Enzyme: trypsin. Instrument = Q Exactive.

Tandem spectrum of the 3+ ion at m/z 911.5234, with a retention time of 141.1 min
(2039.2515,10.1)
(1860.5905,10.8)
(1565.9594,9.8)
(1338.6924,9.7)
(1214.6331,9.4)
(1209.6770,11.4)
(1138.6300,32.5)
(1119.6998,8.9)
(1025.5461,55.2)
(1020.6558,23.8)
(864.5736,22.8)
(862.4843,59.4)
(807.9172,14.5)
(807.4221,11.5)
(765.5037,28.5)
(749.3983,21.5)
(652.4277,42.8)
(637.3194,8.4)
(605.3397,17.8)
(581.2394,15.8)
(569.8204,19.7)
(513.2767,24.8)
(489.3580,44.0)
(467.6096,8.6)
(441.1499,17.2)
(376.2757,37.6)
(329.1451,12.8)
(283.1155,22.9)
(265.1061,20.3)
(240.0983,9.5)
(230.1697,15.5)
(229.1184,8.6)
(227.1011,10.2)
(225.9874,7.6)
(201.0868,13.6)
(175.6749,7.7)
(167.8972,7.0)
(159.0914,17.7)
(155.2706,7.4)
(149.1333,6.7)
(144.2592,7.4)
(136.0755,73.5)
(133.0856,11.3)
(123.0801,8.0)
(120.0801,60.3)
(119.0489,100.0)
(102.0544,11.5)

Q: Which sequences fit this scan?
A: (tmt)-NYELLYLAEQFVGVVLYLK(tmt) (very high)

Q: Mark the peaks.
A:
376.28  y1
489.36  y2
652.43  y3
765.50  y4
864.57  y5
1020.66  y7
749.40  b4
862.48  b5
1025.55  b6
1138.63  b7
1209.68  b8
1338.69  b9
201.09  int AE
329.15  int AEQ
102.05  E immonium
120.08  F immonium
136.08  Y immonium
230.17  tag ion

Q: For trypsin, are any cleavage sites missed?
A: It has none.

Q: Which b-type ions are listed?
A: b4, b5, b6, b7, b8 and b9.

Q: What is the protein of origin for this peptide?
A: Vitamin K-dependent protein S (PROS1, P07224), residues 296 to 314.